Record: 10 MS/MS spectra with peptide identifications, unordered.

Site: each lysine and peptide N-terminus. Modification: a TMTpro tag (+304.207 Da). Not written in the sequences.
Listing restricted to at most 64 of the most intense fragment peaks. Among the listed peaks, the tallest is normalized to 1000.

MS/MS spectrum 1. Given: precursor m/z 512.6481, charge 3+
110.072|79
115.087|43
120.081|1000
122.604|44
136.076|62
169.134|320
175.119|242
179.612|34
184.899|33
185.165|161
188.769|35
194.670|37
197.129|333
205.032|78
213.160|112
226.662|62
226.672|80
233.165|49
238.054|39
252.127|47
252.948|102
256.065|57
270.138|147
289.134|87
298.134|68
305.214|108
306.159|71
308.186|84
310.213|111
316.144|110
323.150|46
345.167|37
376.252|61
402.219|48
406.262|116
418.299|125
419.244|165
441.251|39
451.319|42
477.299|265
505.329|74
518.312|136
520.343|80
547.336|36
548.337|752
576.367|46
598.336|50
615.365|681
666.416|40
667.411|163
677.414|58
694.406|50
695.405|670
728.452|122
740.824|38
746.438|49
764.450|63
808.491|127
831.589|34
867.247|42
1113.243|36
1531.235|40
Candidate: TAAFLLPVIMR 0.99
Species: Homo sapiens
Peak annotations:
immonium F 120.081
PV-CO internal 169.134
y_1 175.119
VI-CO internal 185.165
PV internal 197.129
VI internal 213.160
y_2-NH3 289.134
whole tag 305.214
y_2 306.159
y_5 2+ 308.186
LPV internal 310.213
y_3-NH3 402.219
b_1 406.262
y_3 419.244
PVIM internal 441.251
b_2 477.299
y_4 518.312
a_3 520.343
b_3 548.337
y_5-NH3 598.336
y_5 615.365
a_4 667.411
b_4 695.405
y_6 728.452
b_5 808.491

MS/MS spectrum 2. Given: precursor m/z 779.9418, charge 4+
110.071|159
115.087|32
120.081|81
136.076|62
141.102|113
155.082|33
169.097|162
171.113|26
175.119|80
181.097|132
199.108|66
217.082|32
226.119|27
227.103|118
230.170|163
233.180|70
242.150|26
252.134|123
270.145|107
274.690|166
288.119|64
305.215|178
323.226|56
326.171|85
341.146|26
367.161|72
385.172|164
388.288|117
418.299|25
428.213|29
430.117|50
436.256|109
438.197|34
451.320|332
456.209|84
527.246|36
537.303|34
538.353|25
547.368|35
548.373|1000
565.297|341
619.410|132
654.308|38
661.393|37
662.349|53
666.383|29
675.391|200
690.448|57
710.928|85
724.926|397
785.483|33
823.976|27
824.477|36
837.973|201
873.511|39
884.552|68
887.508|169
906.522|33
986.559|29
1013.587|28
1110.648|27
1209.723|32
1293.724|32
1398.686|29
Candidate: MEPPASKVPEVPTAPATDAAPK 0.99
Species: Homo sapiens
Peak annotations:
PA-CO internal 141.102
PA internal 169.097
PT-CO internal 171.113
PT-H2O internal 181.097
PT internal 199.108
TD internal 217.082
EP internal 227.103
PTA-H2O internal 252.134
PTA internal 270.145
y_2 2+ 274.690
ATD internal 288.119
whole tag 305.215
VPE internal 326.171
PATD internal 385.172
b_1 436.256
y_1 451.320
PATDA internal 456.209
PATDAA internal 527.246
a_2 537.303
y_2 548.373
b_2 565.297
y_3 619.410
b_3 662.349
b_7-H2O 2+ 666.383
b_7 2+ 675.391
y_4 690.448
b_8 2+ 724.926
PPASK internal 785.483
b_10 2+ 837.973
PPASKV internal 884.552
b_11 2+ 887.508
y_6 906.522
b_13 2+ 986.559

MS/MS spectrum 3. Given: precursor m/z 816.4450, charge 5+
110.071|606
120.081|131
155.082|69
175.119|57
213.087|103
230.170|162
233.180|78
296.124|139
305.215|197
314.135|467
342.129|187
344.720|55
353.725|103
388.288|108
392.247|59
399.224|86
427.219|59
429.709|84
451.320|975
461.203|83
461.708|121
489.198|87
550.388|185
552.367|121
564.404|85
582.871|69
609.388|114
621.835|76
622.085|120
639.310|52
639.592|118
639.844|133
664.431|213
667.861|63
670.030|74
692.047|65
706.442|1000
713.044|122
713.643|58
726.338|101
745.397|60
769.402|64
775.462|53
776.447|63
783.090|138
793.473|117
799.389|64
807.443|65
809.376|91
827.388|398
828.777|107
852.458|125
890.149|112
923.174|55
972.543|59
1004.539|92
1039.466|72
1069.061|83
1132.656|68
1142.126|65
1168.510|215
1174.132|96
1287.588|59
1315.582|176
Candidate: VGRKDGQM[Oxidation]LPGEDEPLHALVTANTMENVK 0.90
Species: Homo sapiens
Peak annotations:
immonium H 110.071
whole tag 305.215
DEP internal 342.129
y_1 451.320
y_2 550.388
b_5 2+ 582.871
y_3 664.431
b_13 3+ 670.030
b_14 3+ 713.044
b_15 3+ 745.397
y_4-H2O 775.462
y_4-NH3 776.447
b_16 3+ 783.090
y_4 793.473
b_17 3+ 828.777
b_18 3+ 852.458
b_19 3+ 890.149
b_20 3+ 923.174
b_13 2+ 1004.539
b_14 2+ 1069.061
b_16 2+ 1174.132

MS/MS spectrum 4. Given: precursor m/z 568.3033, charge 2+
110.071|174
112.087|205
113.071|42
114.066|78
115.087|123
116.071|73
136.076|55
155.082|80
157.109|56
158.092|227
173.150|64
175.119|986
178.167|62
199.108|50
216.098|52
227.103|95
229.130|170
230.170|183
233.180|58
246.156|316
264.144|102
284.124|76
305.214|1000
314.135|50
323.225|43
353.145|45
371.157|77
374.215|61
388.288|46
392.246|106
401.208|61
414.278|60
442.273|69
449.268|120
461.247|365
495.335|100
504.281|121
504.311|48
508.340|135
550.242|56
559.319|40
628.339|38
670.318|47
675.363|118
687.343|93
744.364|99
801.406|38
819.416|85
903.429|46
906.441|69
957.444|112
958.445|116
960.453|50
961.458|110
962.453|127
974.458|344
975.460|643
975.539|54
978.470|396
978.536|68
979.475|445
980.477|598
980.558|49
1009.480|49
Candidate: SGPESGAAR 0.99
Species: Homo sapiens
Peak annotations:
immonium R-NH3 112.087
y_1-H2O 157.109
y_1-NH3 158.092
y_1 175.119
SGA internal 216.098
y_2-NH3 229.130
y_2 246.156
GPE internal 284.124
whole tag 305.214
PES internal 314.135
GPES internal 371.157
y_4 374.215
b_1 392.246
b_2 449.268
y_5 461.247
y_7-NH3 670.318
b_4 675.363
y_7 687.343
y_8 744.364
b_6-H2O 801.406
b_6 819.416

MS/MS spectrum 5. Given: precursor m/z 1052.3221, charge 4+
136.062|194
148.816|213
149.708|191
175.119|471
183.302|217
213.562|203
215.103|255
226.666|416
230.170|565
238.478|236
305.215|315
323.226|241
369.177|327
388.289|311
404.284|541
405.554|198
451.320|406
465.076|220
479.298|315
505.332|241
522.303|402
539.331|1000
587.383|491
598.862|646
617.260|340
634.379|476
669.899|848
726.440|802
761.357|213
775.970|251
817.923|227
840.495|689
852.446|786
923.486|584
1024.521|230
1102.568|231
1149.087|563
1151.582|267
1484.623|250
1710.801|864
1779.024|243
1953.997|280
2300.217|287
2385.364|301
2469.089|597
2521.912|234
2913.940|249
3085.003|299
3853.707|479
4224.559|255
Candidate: SLKSGDAAIVEMVPGKPMCVESFSQYPPLGR 0.90
Species: Homo sapiens
Peak annotations:
y_1 175.119
whole tag 305.215
b_2 505.332
y_5-NH3 522.303
y_5 539.331
PGK internal 587.383
b_6 2+ 598.862
b_7 2+ 634.379
b_8 2+ 669.899
b_9 2+ 726.440
b_10 2+ 775.970
b_11 2+ 840.495
y_18 2+ 1149.087
y_10 1151.582
y_15 1710.801

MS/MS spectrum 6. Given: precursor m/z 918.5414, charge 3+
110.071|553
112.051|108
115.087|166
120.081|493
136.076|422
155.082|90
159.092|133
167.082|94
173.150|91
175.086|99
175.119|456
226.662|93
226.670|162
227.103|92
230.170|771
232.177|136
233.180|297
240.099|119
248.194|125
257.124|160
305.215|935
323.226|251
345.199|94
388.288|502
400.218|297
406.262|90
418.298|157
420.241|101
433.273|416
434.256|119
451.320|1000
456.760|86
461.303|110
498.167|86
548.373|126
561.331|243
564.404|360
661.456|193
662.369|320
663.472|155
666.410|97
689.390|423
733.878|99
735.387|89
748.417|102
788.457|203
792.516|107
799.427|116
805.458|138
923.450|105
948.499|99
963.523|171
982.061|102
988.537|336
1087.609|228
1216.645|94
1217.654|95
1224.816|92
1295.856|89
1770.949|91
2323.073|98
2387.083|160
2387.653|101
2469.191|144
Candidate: QQQVEAVELEAKEVLK 0.99
Species: Homo sapiens
Peak annotations:
whole tag 305.215
b_1 433.273
y_1 451.320
b_2 561.331
y_2 564.404
y_3 663.472
b_3 689.390
b_4 788.457
y_4 792.516
b_6 988.537
b_7 1087.609
b_8 1216.645
b_8 isotope 1217.654
y_5 1224.816
y_6 1295.856

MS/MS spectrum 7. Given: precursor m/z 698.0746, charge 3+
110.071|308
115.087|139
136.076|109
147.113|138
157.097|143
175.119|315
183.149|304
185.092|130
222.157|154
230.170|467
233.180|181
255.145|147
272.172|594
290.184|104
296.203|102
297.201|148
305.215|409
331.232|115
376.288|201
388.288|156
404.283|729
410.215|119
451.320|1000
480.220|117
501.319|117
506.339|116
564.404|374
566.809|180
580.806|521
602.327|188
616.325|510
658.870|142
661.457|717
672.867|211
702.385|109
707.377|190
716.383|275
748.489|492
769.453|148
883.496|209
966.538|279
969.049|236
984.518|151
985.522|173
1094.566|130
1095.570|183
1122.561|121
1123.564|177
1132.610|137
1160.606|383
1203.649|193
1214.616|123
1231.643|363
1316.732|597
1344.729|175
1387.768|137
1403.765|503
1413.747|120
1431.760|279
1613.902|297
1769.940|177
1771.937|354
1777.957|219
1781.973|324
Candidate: VPRENMEAISPLK 0.99
Species: Homo sapiens
Peak annotations:
SP-CO internal 157.097
SP internal 185.092
whole tag 305.215
y_3 2+ 331.232
a_1 376.288
b_1 404.283
y_1 451.320
y_2 564.404
b_7 2+ 580.806
b_8 2+ 616.325
y_3 661.457
b_9 2+ 672.867
b_10-H2O 2+ 707.377
b_10 2+ 716.383
y_4 748.489
b_4-NH3 769.453
b_5-NH3 883.496
a_7 1132.610
b_7 1160.606
a_8 1203.649
b_8-NH3 1214.616
b_8 1231.643
a_9 1316.732
b_9 1344.729
a_10 1403.765
b_10-H2O 1413.747
b_10 1431.760

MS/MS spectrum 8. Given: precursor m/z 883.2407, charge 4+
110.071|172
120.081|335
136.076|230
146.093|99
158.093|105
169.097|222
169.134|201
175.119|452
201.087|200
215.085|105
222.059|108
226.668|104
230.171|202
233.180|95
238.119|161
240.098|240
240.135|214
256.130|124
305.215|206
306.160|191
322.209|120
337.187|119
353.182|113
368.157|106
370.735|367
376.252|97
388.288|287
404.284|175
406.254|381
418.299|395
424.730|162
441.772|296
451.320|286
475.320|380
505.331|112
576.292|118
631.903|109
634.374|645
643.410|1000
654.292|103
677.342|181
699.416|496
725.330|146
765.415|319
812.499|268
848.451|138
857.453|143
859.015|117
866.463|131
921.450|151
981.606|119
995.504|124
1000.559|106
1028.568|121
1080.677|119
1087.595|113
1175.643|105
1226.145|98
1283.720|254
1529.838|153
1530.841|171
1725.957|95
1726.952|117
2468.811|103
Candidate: VAPAPAAVVPPTGPGM[Oxidation]APVPTGVFTDIPISNIR 0.90
Species: Homo sapiens
Peak annotations:
immonium F 120.081
y_1-NH3 158.093
y_1 175.119
PTG-H2O internal 238.119
APA internal 240.135
PTG internal 256.130
whole tag 305.215
APAP internal 337.187
PPTG internal 353.182
b_1 404.284
b_2 475.320
b_4 643.410
y_6 699.416
y_14 2+ 765.415
y_7 812.499
b_8 981.606
y_9 1028.568
b_9 1080.677
y_10 1175.643
y_14 1529.838
y_14 isotope 1530.841
y_16 1725.957
y_16 isotope 1726.952

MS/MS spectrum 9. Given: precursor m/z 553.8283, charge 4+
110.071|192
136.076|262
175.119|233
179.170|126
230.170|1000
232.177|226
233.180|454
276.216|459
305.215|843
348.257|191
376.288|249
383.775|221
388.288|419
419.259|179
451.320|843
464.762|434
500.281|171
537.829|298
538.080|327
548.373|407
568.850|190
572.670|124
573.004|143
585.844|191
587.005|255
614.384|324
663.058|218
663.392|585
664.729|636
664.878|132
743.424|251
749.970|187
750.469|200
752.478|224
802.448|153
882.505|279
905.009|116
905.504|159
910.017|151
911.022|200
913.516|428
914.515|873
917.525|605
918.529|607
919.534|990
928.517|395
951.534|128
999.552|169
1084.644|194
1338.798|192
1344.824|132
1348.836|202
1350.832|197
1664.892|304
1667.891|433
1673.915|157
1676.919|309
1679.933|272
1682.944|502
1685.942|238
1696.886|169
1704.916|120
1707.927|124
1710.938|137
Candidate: M[Oxidation]KASGTLREYK 0.90
Species: Homo sapiens
Peak annotations:
immonium Y 136.076
whole tag 305.215
y_1 451.320
p-CH4SO 4+ 537.829
p-CH4SO 4+ isotope 538.080
y_7 2+ 585.844
y_2 614.384
y_9 2+ 664.878
y_3 743.424
y_4-NH3 882.505

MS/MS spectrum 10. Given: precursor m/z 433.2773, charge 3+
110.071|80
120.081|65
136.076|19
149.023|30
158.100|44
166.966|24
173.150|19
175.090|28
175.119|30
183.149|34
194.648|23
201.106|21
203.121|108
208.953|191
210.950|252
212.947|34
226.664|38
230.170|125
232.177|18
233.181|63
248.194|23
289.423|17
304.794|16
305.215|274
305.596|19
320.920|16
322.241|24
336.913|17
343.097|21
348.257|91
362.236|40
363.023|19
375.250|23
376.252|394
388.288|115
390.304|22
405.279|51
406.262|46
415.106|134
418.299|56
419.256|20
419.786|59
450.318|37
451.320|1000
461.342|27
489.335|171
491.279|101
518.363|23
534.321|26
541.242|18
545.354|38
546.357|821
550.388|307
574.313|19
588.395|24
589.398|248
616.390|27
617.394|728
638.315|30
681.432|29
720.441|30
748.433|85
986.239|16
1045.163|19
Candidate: ALGAMVK 0.99
Species: Homo sapiens
Peak annotations:
whole tag 305.215
a_1 348.257
b_1 376.252
y_1 451.320
a_2 461.342
b_2 489.335
a_3 518.363
b_3 546.357
y_2 550.388
a_4 589.398
b_4 617.394
y_3 681.432
a_5 720.441
b_5 748.433

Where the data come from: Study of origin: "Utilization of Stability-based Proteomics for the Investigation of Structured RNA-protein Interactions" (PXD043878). The sample material stems from Homo sapiens. Experimental condition: strain: LNCaP; material: nuclear lysate. The peptides result from digestion with trypsin. MS2 spectra: HCD, acquired on Orbitrap Exploris 480.